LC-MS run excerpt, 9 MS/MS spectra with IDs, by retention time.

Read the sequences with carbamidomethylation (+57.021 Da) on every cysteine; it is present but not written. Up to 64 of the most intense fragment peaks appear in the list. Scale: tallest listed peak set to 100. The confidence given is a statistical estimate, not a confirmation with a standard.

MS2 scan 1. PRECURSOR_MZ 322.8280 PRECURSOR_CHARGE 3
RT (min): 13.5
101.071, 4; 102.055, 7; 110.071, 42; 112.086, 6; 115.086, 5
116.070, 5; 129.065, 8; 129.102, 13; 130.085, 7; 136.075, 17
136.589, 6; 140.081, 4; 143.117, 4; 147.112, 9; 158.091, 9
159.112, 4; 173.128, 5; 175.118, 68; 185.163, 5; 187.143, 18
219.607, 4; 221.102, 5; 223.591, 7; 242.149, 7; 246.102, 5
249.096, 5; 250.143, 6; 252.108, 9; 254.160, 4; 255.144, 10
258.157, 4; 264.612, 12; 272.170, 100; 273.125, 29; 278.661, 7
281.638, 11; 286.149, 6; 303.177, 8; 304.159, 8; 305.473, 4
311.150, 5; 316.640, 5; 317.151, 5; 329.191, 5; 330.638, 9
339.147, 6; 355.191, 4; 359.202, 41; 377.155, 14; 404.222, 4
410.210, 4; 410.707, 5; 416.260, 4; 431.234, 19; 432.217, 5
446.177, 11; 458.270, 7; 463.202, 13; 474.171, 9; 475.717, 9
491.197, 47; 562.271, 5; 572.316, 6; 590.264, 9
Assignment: EQHNVSPR 0.99
Formula: C39H63N15O14
Bonds covered: 6 of 7
Protein match: Sulfate transporter (SLC26A2, P50443)
Location: 7-14
Order not shown by the fragments: E1-Q2
Fragment annotation:
101.071, 4 <imm. Q>; 102.055, 7 <a1>; 110.071, 42 <imm. H>; 112.086, 6 <imm. R-NH3>; 115.086, 5 <unassigned>
116.070, 5 <unassigned>; 129.065, 8 <unassigned>; 129.102, 13 <unassigned>; 130.085, 7 <unassigned>; 136.075, 17 <unassigned>
136.589, 6 <y2++>; 140.081, 4 <unassigned>; 143.117, 4 <unassigned>; 147.112, 9 <unassigned>; 158.091, 9 <y1-NH3>
159.112, 4 <unassigned>; 173.128, 5 <unassigned>; 175.118, 68 <y1>; 185.163, 5 <unassigned>; 187.143, 18 <unassigned>
219.607, 4 <unassigned>; 221.102, 5 <unassigned>; 223.591, 7 <unassigned>; 242.149, 7 <unassigned>; 246.102, 5 <b4-H2O++>
249.096, 5 <unassigned>; 250.143, 6 <unassigned>; 252.108, 9 <int HN>; 254.160, 4 <y2-H2O>; 255.144, 10 <y2-NH3>
258.157, 4 <unassigned>; 264.612, 12 <unassigned>; 272.170, 100 <y2>; 273.125, 29 <unassigned>; 278.661, 7 <unassigned>
281.638, 11 <unassigned>; 286.149, 6 <unassigned>; 303.177, 8 <unassigned>; 304.159, 8 <unassigned>; 305.473, 4 <unassigned>
311.150, 5 <unassigned>; 316.640, 5 <unassigned>; 317.151, 5 <precursor-NH3+++>; 329.191, 5 <unassigned>; 330.638, 9 <unassigned>
339.147, 6 <unassigned>; 355.191, 4 <y6++>; 359.202, 41 <y3>; 377.155, 14 <b3-H2O>; 404.222, 4 <unassigned>
410.210, 4 <y7-H2O++>; 410.707, 5 <y7-NH3++>; 416.260, 4 <unassigned>; 431.234, 19 <unassigned>; 432.217, 5 <unassigned>
446.177, 11 <unassigned>; 458.270, 7 <y4>; 463.202, 13 <unassigned>; 474.171, 9 <unassigned>; 475.717, 9 <unassigned>
491.197, 47 <b4-H2O>; 562.271, 5 <unassigned>; 572.316, 6 <y5>; 590.264, 9 <b5-H2O>

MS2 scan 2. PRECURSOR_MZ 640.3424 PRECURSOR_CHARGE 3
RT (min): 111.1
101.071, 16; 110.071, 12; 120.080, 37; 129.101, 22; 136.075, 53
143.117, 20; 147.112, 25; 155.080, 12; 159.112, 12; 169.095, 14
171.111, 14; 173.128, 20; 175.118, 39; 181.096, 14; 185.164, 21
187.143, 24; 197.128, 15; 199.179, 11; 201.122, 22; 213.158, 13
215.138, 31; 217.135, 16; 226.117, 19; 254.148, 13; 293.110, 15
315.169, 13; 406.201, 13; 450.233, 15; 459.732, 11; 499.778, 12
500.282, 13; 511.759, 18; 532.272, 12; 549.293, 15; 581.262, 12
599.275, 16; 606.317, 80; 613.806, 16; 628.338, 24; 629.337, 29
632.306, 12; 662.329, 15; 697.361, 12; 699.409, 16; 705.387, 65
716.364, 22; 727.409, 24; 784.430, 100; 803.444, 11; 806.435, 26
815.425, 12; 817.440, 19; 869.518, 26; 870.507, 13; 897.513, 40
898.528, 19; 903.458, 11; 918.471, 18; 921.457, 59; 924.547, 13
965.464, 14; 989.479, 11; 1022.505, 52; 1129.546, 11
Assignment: ERGALTVGITN(+0.98)TVGSSISR 0.99
Formula: C79H139N25O30
Bonds covered: 11 of 18
Protein match: Glutamine--fructose-6-phosphate aminotransferase [isomerizing] 1 (GFPT1, Q06210)
Location: 456-474
Order not shown by the fragments: E1-R2, G3-T6, S15-S18
Fragment annotation:
101.071, 16 <unassigned>; 110.071, 12 <unassigned>; 120.080, 37 <unassigned>; 129.101, 22 <unassigned>; 136.075, 53 <unassigned>
143.117, 20 <int GI-CO>; 147.112, 25 <unassigned>; 155.080, 12 <unassigned>; 159.112, 12 <unassigned>; 169.095, 14 <unassigned>
171.111, 14 <int GI>; 173.128, 20 <int TV-CO>; 175.118, 39 <y1>; 181.096, 14 <unassigned>; 185.164, 21 <unassigned>
187.143, 24 <int LT-CO>; 197.128, 15 <int LT-H2O>; 199.179, 11 <unassigned>; 201.122, 22 <int TV>; 213.158, 13 <unassigned>
215.138, 31 <int LT>; 217.135, 16 <unassigned>; 226.117, 19 <unassigned>; 254.148, 13 <unassigned>; 293.110, 15 <unassigned>
315.169, 13 <unassigned>; 406.201, 13 <unassigned>; 450.233, 15 <unassigned>; 459.732, 11 <unassigned>; 499.778, 12 <b10++>
500.282, 13 <b10++ 13C>; 511.759, 18 <y10++>; 532.272, 12 <y5-NH3>; 549.293, 15 <y5>; 581.262, 12 <unassigned>
599.275, 16 <unassigned>; 606.317, 80 <y6>; 613.806, 16 <unassigned>; 628.338, 24 <b6>; 629.337, 29 <unassigned>
632.306, 12 <unassigned>; 662.329, 15 <unassigned>; 697.361, 12 <unassigned>; 699.409, 16 <a7>; 705.387, 65 <y7>
716.364, 22 <unassigned>; 727.409, 24 <b7>; 784.430, 100 <b8>; 803.444, 11 <unassigned>; 806.435, 26 <y8>
815.425, 12 <unassigned>; 817.440, 19 <y17++>; 869.518, 26 <a9>; 870.507, 13 <unassigned>; 897.513, 40 <b9>
898.528, 19 <unassigned>; 903.458, 11 <y9-H2O>; 918.471, 18 <unassigned>; 921.457, 59 <y9>; 924.547, 13 <unassigned>
965.464, 14 <unassigned>; 989.479, 11 <unassigned>; 1022.505, 52 <y10>; 1129.546, 11 <unassigned>

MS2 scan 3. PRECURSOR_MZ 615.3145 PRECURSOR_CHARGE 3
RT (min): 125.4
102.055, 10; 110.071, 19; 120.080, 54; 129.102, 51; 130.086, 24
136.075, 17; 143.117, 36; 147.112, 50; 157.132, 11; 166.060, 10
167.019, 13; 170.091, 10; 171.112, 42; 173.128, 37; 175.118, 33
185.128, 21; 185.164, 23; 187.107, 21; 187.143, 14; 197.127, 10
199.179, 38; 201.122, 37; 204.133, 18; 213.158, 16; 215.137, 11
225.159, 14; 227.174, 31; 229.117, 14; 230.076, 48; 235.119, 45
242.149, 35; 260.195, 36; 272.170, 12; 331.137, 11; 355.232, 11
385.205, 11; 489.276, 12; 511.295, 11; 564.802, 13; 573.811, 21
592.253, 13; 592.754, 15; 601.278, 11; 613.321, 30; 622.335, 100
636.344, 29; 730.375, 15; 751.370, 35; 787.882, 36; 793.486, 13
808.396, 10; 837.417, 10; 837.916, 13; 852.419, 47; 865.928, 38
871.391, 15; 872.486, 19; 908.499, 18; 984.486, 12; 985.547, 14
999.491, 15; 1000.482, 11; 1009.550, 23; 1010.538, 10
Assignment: LGVDTDPHTN(+0.98)TGYVIIK 0.99
Formula: C82H130N20O28
Bonds covered: 12 of 16
Protein match: Cadherin-17 (CDH17, Q12864)
Location: 500-516
Order not shown by the fragments: T5-D6, T11-V14
Fragment annotation:
102.055, 10 <unassigned>; 110.071, 19 <imm. H>; 120.080, 54 <unassigned>; 129.102, 51 <y1-H2O>; 130.086, 24 <y1-NH3>
136.075, 17 <imm. Y>; 143.117, 36 <a2>; 147.112, 50 <y1>; 157.132, 11 <unassigned>; 166.060, 10 <unassigned>
167.019, 13 <unassigned>; 170.091, 10 <unassigned>; 171.112, 42 <b2>; 173.128, 37 <unassigned>; 175.118, 33 <unassigned>
185.128, 21 <unassigned>; 185.164, 23 <unassigned>; 187.107, 21 <unassigned>; 187.143, 14 <y3++>; 197.127, 10 <unassigned>
199.179, 38 <unassigned>; 201.122, 37 <unassigned>; 204.133, 18 <unassigned>; 213.158, 16 <unassigned>; 215.137, 11 <unassigned>
225.159, 14 <unassigned>; 227.174, 31 <unassigned>; 229.117, 14 <unassigned>; 230.076, 48 <unassigned>; 235.119, 45 <unassigned>
242.149, 35 <unassigned>; 260.195, 36 <y2>; 272.170, 12 <unassigned>; 331.137, 11 <unassigned>; 355.232, 11 <unassigned>
385.205, 11 <b4>; 489.276, 12 <unassigned>; 511.295, 11 <unassigned>; 564.802, 13 <y10-H2O++>; 573.811, 21 <y10++>
592.253, 13 <unassigned>; 592.754, 15 <unassigned>; 601.278, 11 <b6>; 613.321, 30 <y11-H2O++>; 622.335, 100 <y11++>
636.344, 29 <unassigned>; 730.375, 15 <y13++>; 751.370, 35 <unassigned>; 787.882, 36 <y14++>; 793.486, 13 <y7>
808.396, 10 <unassigned>; 837.417, 10 <y15++>; 837.916, 13 <y15++ 13C>; 852.419, 47 <unassigned>; 865.928, 38 <y16++>
871.391, 15 <unassigned>; 872.486, 19 <unassigned>; 908.499, 18 <y8>; 984.486, 12 <unassigned>; 985.547, 14 <unassigned>
999.491, 15 <unassigned>; 1000.482, 11 <unassigned>; 1009.550, 23 <y9>; 1010.538, 10 <unassigned>

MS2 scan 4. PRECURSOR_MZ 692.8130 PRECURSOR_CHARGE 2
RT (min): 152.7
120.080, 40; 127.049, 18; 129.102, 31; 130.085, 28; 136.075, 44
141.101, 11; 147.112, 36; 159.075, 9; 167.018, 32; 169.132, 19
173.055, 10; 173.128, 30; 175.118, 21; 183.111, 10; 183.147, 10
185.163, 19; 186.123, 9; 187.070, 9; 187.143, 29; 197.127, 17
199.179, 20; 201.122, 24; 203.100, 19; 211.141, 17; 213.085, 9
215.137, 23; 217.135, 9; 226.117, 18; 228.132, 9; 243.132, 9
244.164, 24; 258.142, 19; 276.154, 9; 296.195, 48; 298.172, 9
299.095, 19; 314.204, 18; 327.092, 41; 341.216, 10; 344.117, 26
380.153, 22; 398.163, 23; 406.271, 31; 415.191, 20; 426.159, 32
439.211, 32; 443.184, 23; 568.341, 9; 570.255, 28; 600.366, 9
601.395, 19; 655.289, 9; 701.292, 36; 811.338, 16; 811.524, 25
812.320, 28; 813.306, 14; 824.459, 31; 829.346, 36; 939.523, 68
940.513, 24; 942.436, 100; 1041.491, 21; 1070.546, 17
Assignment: N(+0.98)GGNVLQMMYEK 0.99
Formula: C58H93N15O20S2
Bonds covered: 9 of 11
Protein match: Deoxycytidine kinase (DCK, P27707)
Location: 77-88
Order not shown by the fragments: N1-G2, G3-N4
Fragment annotation:
120.080, 40 <unassigned>; 127.049, 18 <unassigned>; 129.102, 31 <y1-H2O>; 130.085, 28 <y1-NH3>; 136.075, 44 <imm. Y>
141.101, 11 <unassigned>; 147.112, 36 <y1>; 159.075, 9 <unassigned>; 167.018, 32 <unassigned>; 169.132, 19 <unassigned>
173.055, 10 <b2>; 173.128, 30 <unassigned>; 175.118, 21 <unassigned>; 183.111, 10 <unassigned>; 183.147, 10 <unassigned>
185.163, 19 <unassigned>; 186.123, 9 <unassigned>; 187.070, 9 <unassigned>; 187.143, 29 <unassigned>; 197.127, 17 <unassigned>
199.179, 20 <unassigned>; 201.122, 24 <unassigned>; 203.100, 19 <unassigned>; 211.141, 17 <unassigned>; 213.085, 9 <unassigned>
215.137, 23 <unassigned>; 217.135, 9 <unassigned>; 226.117, 18 <unassigned>; 228.132, 9 <unassigned>; 243.132, 9 <unassigned>
244.164, 24 <unassigned>; 258.142, 19 <y2-H2O>; 276.154, 9 <y2>; 296.195, 48 <unassigned>; 298.172, 9 <unassigned>
299.095, 19 <unassigned>; 314.204, 18 <unassigned>; 327.092, 41 <b4-NH3>; 341.216, 10 <int VLQ>; 344.117, 26 <b4>
380.153, 22 <unassigned>; 398.163, 23 <unassigned>; 406.271, 31 <unassigned>; 415.191, 20 <a5>; 426.159, 32 <b5-NH3>
439.211, 32 <y3>; 443.184, 23 <b5>; 568.341, 9 <unassigned>; 570.255, 28 <y4>; 600.366, 9 <unassigned>
601.395, 19 <unassigned>; 655.289, 9 <unassigned>; 701.292, 36 <y5>; 811.338, 16 <y6-H2O>; 811.524, 25 <unassigned>
812.320, 28 <y6-NH3>; 813.306, 14 <unassigned>; 824.459, 31 <unassigned>; 829.346, 36 <y6>; 939.523, 68 <unassigned>
940.513, 24 <unassigned>; 942.436, 100 <y7>; 1041.491, 21 <y8>; 1070.546, 17 <unassigned>

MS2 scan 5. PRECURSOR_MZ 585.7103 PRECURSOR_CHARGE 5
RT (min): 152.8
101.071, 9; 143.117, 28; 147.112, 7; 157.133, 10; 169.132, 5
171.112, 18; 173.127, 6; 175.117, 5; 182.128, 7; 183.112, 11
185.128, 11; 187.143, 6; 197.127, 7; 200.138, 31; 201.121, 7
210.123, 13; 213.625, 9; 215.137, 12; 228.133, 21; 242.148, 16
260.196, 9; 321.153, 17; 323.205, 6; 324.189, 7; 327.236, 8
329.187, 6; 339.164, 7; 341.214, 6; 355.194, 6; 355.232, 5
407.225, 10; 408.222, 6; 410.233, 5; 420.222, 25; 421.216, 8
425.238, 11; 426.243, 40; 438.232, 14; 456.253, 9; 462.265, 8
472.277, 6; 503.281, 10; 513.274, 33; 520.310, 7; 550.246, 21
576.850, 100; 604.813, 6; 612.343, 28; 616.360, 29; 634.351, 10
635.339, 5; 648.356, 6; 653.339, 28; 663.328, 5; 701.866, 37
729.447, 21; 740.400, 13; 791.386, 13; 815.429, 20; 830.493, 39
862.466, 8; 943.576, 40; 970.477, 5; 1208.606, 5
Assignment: AVTTVTQSTPVPGPSVPPPEELQVSPGPR 0.90
Formula: C129H210N34O43
Bonds covered: 11 of 28
Protein match: Host cell factor 1 (HCFC1, P51610)
Location: 1483-1511
Order not shown by the fragments: A1-V2, T3-V5, T6-V16, P19-L22, G27-P28
Fragment annotation:
101.071, 9 <imm. Q>; 143.117, 28 <a2>; 147.112, 7 <unassigned>; 157.133, 10 <unassigned>; 169.132, 5 <unassigned>
171.112, 18 <b2>; 173.127, 6 <unassigned>; 175.117, 5 <y1>; 182.128, 7 <unassigned>; 183.112, 11 <unassigned>
185.128, 11 <unassigned>; 187.143, 6 <unassigned>; 197.127, 7 <unassigned>; 200.138, 31 <unassigned>; 201.121, 7 <unassigned>
210.123, 13 <unassigned>; 213.625, 9 <y4++>; 215.137, 12 <unassigned>; 228.133, 21 <unassigned>; 242.148, 16 <unassigned>
260.196, 9 <unassigned>; 321.153, 17 <unassigned>; 323.205, 6 <unassigned>; 324.189, 7 <unassigned>; 327.236, 8 <unassigned>
329.187, 6 <y3>; 339.164, 7 <int PGPS>; 341.214, 6 <int LQV>; 355.194, 6 <b4-H2O>; 355.232, 5 <unassigned>
407.225, 10 <unassigned>; 408.222, 6 <unassigned>; 410.233, 5 <unassigned>; 420.222, 25 <unassigned>; 421.216, 8 <unassigned>
425.238, 11 <unassigned>; 426.243, 40 <y4>; 438.232, 14 <int PGPSV>; 456.253, 9 <unassigned>; 462.265, 8 <unassigned>
472.277, 6 <b5>; 503.281, 10 <unassigned>; 513.274, 33 <y5>; 520.310, 7 <unassigned>; 550.246, 21 <int PPPEE>
576.850, 100 <unassigned>; 604.813, 6 <y11++>; 612.343, 28 <y6>; 616.360, 29 <unassigned>; 634.351, 10 <unassigned>
635.339, 5 <unassigned>; 648.356, 6 <unassigned>; 653.339, 28 <y12++>; 663.328, 5 <int PPPEEL>; 701.866, 37 <y13++>
729.447, 21 <unassigned>; 740.400, 13 <y7>; 791.386, 13 <unassigned>; 815.429, 20 <unassigned>; 830.493, 39 <unassigned>
862.466, 8 <unassigned>; 943.576, 40 <unassigned>; 970.477, 5 <unassigned>; 1208.606, 5 <unassigned>

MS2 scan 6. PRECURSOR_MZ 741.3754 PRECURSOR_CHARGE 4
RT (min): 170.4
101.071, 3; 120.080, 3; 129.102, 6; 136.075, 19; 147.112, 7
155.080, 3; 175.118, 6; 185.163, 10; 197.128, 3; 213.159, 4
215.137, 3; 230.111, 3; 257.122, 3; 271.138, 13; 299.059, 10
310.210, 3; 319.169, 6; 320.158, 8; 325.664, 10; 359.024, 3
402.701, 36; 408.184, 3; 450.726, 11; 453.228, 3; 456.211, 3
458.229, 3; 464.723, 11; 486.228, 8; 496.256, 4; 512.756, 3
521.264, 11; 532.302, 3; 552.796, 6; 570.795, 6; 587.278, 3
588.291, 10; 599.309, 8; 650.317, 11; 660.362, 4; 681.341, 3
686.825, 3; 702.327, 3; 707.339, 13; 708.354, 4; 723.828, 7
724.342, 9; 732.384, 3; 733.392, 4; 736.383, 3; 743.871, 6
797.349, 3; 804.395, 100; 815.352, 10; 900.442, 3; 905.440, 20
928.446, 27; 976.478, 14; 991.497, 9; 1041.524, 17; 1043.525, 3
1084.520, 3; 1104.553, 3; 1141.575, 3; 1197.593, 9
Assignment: GERVDGNSLIVGYVIGTQQATPGPAYSGR 0.90
Formula: C128H204N38O43
Bonds covered: 13 of 28
Protein match: Cell adhesion molecule CEACAM6 (CEACAM6, P40199)
Location: 70-98
Order not shown by the fragments: G1-S8, Y13-Q18, P24-Y26, S27-G28
Fragment annotation:
101.071, 3 <imm. Q>; 120.080, 3 <unassigned>; 129.102, 6 <unassigned>; 136.075, 19 <imm. Y>; 147.112, 7 <unassigned>
155.080, 3 <int PG>; 175.118, 6 <y1>; 185.163, 10 <int IV-CO>; 197.128, 3 <unassigned>; 213.159, 4 <int IV>
215.137, 3 <unassigned>; 230.111, 3 <int TQ>; 257.122, 3 <int QQ>; 271.138, 13 <unassigned>; 299.059, 10 <unassigned>
310.210, 3 <unassigned>; 319.169, 6 <y3>; 320.158, 8 <int VGY>; 325.664, 10 <y6++>; 359.024, 3 <unassigned>
402.701, 36 <y8++>; 408.184, 3 <b8++>; 450.726, 11 <unassigned>; 453.228, 3 <y9++>; 456.211, 3 <b9-NH3++>
458.229, 3 <unassigned>; 464.723, 11 <b9++>; 486.228, 8 <int PGPAY>; 496.256, 4 <unassigned>; 512.756, 3 <b10-NH3++>
521.264, 11 <b10++>; 532.302, 3 <unassigned>; 552.796, 6 <unassigned>; 570.795, 6 <b11++>; 587.278, 3 <unassigned>
588.291, 10 <unassigned>; 599.309, 8 <b12++>; 650.317, 11 <y6>; 660.362, 4 <unassigned>; 681.341, 3 <unassigned>
686.825, 3 <y14-H2O++>; 702.327, 3 <unassigned>; 707.339, 13 <y7>; 708.354, 4 <unassigned>; 723.828, 7 <unassigned>
724.342, 9 <unassigned>; 732.384, 3 <unassigned>; 733.392, 4 <unassigned>; 736.383, 3 <unassigned>; 743.871, 6 <y15-NH3++>
797.349, 3 <b8-H2O>; 804.395, 100 <y8>; 815.352, 10 <b8>; 900.442, 3 <a9>; 905.440, 20 <y9>
928.446, 27 <b9>; 976.478, 14 <y10>; 991.497, 9 <unassigned>; 1041.524, 17 <b10>; 1043.525, 3 <unassigned>
1084.520, 3 <unassigned>; 1104.553, 3 <y11>; 1141.575, 3 <unassigned>; 1197.593, 9 <b12>

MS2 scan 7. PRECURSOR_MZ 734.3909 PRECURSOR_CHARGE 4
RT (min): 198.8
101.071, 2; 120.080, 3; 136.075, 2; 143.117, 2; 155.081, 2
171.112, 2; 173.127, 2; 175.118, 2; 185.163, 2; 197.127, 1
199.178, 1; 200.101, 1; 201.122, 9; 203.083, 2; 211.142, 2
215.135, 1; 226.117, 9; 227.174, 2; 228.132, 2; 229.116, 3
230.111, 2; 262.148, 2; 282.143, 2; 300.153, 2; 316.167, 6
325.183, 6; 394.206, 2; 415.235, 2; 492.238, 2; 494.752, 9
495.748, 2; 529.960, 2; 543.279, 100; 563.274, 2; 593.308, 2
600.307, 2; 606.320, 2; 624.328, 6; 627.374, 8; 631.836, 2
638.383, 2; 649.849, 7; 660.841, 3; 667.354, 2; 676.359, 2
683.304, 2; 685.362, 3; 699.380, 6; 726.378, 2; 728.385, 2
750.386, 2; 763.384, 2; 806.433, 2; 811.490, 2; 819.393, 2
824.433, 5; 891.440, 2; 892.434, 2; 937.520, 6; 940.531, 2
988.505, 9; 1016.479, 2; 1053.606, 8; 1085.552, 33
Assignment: EVAPQVSLLTQGGAAQSLVPPGASLATESR 0.90
Formula: C126H212N36O44
Bonds covered: 14 of 29
Protein match: A-kinase anchor protein 13 (AKAP13, Q12802)
Location: 1000-1029
Order not shown by the fragments: E1-V2, P4-V6, S7-L8, T10-V19, G22-A23, T27-E28
Fragment annotation:
101.071, 2 <imm. Q>; 120.080, 3 <unassigned>; 136.075, 2 <unassigned>; 143.117, 2 <int VA-CO>; 155.081, 2 <int PG>
171.112, 2 <int VA>; 173.127, 2 <unassigned>; 175.118, 2 <y1>; 185.163, 2 <unassigned>; 197.127, 1 <int VP>
199.178, 1 <int LL-CO>; 200.101, 1 <int AQ>; 201.122, 9 <a2>; 203.083, 2 <unassigned>; 211.142, 2 <unassigned>
215.135, 1 <int LT>; 226.117, 9 <int PQ>; 227.174, 2 <int LL>; 228.132, 2 <int QV>; 229.116, 3 <b2>
230.111, 2 <int TQ>; 262.148, 2 <y2>; 282.143, 2 <y5++>; 300.153, 2 <b3>; 316.167, 6 <unassigned>
325.183, 6 <int PQV>; 394.206, 2 <unassigned>; 415.235, 2 <unassigned>; 492.238, 2 <y4>; 494.752, 9 <y10++>
495.748, 2 <unassigned>; 529.960, 2 <unassigned>; 543.279, 100 <y11++>; 563.274, 2 <y5>; 593.308, 2 <unassigned>
600.307, 2 <unassigned>; 606.320, 2 <b6-H2O>; 624.328, 6 <b6>; 627.374, 8 <unassigned>; 631.836, 2 <unassigned>
638.383, 2 <int PQVSLL>; 649.849, 7 <unassigned>; 660.841, 3 <unassigned>; 667.354, 2 <unassigned>; 676.359, 2 <y6>
683.304, 2 <unassigned>; 685.362, 3 <unassigned>; 699.380, 6 <unassigned>; 726.378, 2 <unassigned>; 728.385, 2 <unassigned>
750.386, 2 <unassigned>; 763.384, 2 <y7>; 806.433, 2 <b8-H2O>; 811.490, 2 <unassigned>; 819.393, 2 <unassigned>
824.433, 5 <b8>; 891.440, 2 <y9>; 892.434, 2 <unassigned>; 937.520, 6 <b9>; 940.531, 2 <unassigned>
988.505, 9 <y10>; 1016.479, 2 <unassigned>; 1053.606, 8 <unassigned>; 1085.552, 33 <y11>

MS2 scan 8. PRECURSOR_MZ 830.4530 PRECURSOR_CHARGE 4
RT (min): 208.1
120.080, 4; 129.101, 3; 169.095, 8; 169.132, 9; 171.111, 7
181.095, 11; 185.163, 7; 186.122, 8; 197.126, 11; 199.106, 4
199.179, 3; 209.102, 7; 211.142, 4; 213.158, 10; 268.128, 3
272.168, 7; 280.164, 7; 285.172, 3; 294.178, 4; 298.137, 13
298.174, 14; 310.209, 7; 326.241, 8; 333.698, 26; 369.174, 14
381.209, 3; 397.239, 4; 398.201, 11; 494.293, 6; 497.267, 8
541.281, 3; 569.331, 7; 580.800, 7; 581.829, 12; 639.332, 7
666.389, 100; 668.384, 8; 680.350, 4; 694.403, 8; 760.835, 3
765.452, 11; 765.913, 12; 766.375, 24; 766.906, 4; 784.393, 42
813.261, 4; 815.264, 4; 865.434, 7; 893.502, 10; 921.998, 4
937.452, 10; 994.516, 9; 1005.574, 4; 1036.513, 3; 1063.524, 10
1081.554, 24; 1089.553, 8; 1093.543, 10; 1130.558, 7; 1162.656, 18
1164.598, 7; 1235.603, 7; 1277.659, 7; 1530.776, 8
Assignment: HAPTYTIPLSPVLSPTLPAEAPTAQVPPSLPR 0.90
Formula: C153H244N38O44
Bonds covered: 12 of 31
Protein match: mRNA-decapping enzyme 1A (DCP1A, Q9NPI6)
Location: 306-337
Order not shown by the fragments: H1-A2, P3-I7, P8-L9, P11-V12, L13-L17, P18-A21, P22-A24, P28-L30, P31-R32
Fragment annotation:
120.080, 4 <unassigned>; 129.101, 3 <unassigned>; 169.095, 8 <int AP>; 169.132, 9 <int PV-CO>; 171.111, 7 <int PT-CO>
181.095, 11 <int PT-H2O>; 185.163, 7 <int VL-CO>; 186.122, 8 <unassigned>; 197.126, 11 <int PV>; 199.106, 4 <int PT>
199.179, 3 <unassigned>; 209.102, 7 <b2>; 211.142, 4 <int IP>; 213.158, 10 <int VL>; 268.128, 3 <unassigned>
272.168, 7 <y2>; 280.164, 7 <int PLS-H2O>; 285.172, 3 <y5++>; 294.178, 4 <int VPP>; 298.137, 13 <int PAE>
298.174, 14 <int PLS>; 310.209, 7 <int PVL>; 326.241, 8 <unassigned>; 333.698, 26 <y6++>; 369.174, 14 <int PAEA>
381.209, 3 <int VPPS>; 397.239, 4 <int LSPV>; 398.201, 11 <int PTAQ>; 494.293, 6 <int PLSPV>; 497.267, 8 <int PTAQV>
541.281, 3 <b10++>; 569.331, 7 <y5>; 580.800, 7 <b11-H2O++>; 581.829, 12 <y11++>; 639.332, 7 <b12++>
666.389, 100 <y6>; 668.384, 8 <unassigned>; 680.350, 4 <unassigned>; 694.403, 8 <unassigned>; 760.835, 3 <unassigned>
765.452, 11 <y7>; 765.913, 12 <y15++>; 766.375, 24 <b7-H2O>; 766.906, 4 <unassigned>; 784.393, 42 <b7>
813.261, 4 <unassigned>; 815.264, 4 <unassigned>; 865.434, 7 <unassigned>; 893.502, 10 <y8>; 921.998, 4 <unassigned>
937.452, 10 <unassigned>; 994.516, 9 <b9>; 1005.574, 4 <unassigned>; 1036.513, 3 <unassigned>; 1063.524, 10 <unassigned>
1081.554, 24 <b10>; 1089.553, 8 <unassigned>; 1093.543, 10 <unassigned>; 1130.558, 7 <unassigned>; 1162.656, 18 <y11>
1164.598, 7 <unassigned>; 1235.603, 7 <unassigned>; 1277.659, 7 <b25++>; 1530.776, 8 <unassigned>

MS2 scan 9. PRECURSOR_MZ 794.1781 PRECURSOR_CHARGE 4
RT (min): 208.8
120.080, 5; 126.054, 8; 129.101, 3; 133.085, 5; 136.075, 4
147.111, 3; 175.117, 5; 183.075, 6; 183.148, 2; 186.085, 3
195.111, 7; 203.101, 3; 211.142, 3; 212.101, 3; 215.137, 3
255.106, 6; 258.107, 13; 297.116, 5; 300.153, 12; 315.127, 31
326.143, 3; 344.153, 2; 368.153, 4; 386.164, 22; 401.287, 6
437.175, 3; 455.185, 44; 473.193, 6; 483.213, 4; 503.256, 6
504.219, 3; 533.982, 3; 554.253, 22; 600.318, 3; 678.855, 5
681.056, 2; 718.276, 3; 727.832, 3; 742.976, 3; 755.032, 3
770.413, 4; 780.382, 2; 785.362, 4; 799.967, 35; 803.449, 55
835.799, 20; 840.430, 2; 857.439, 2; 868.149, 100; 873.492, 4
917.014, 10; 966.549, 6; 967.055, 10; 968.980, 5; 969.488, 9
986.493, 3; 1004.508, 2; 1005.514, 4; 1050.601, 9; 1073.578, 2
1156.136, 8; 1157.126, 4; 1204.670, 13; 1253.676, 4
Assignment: (+42.01)-SAGGASVPPPPNPAVSFPPPRVTLPAGPDILR 0.90
Formula: C145H229N39O41
Bonds covered: 15 of 31
Protein match: Protein MAL2 (MAL2, Q969L2)
Location: 2-33
Order not shown by the fragments: S1-G3, P11-N12, P13-A14, P18-D29
Fragment annotation:
120.080, 5 <imm. F>; 126.054, 8 <unassigned>; 129.101, 3 <unassigned>; 133.085, 5 <unassigned>; 136.075, 4 <unassigned>
147.111, 3 <unassigned>; 175.117, 5 <y1>; 183.075, 6 <b2-H2O>; 183.148, 2 <int LP-CO>; 186.085, 3 <int AGG>
195.111, 7 <int PP>; 203.101, 3 <unassigned>; 211.142, 3 <int LP>; 212.101, 3 <int PN>; 215.137, 3 <int TL>
255.106, 6 <unassigned>; 258.107, 13 <b3>; 297.116, 5 <b4-H2O>; 300.153, 12 <unassigned>; 315.127, 31 <b4>
326.143, 3 <unassigned>; 344.153, 2 <unassigned>; 368.153, 4 <b5-H2O>; 386.164, 22 <b5>; 401.287, 6 <y3>
437.175, 3 <unassigned>; 455.185, 44 <b6-H2O>; 473.193, 6 <b6>; 483.213, 4 <unassigned>; 503.256, 6 <int PPPPN>
504.219, 3 <unassigned>; 533.982, 3 <unassigned>; 554.253, 22 <b7-H2O>; 600.318, 3 <unassigned>; 678.855, 5 <unassigned>
681.056, 2 <unassigned>; 718.276, 3 <unassigned>; 727.832, 3 <unassigned>; 742.976, 3 <unassigned>; 755.032, 3 <unassigned>
770.413, 4 <unassigned>; 780.382, 2 <unassigned>; 785.362, 4 <unassigned>; 799.967, 35 <y15++>; 803.449, 55 <y23+++>
835.799, 20 <y24+++>; 840.430, 2 <unassigned>; 857.439, 2 <unassigned>; 868.149, 100 <y25+++>; 873.492, 4 <y16++>
917.014, 10 <y17++>; 966.549, 6 <y18++>; 967.055, 10 <y18++ 13C>; 968.980, 5 <unassigned>; 969.488, 9 <unassigned>
986.493, 3 <unassigned>; 1004.508, 2 <unassigned>; 1005.514, 4 <unassigned>; 1050.601, 9 <y20++>; 1073.578, 2 <unassigned>
1156.136, 8 <y22++>; 1157.126, 4 <unassigned>; 1204.670, 13 <y23++>; 1253.676, 4 <unassigned>

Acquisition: Taxon: Homo sapiens. The protein sample was treated with trypsin for digestion. Ions fragmented via HCD.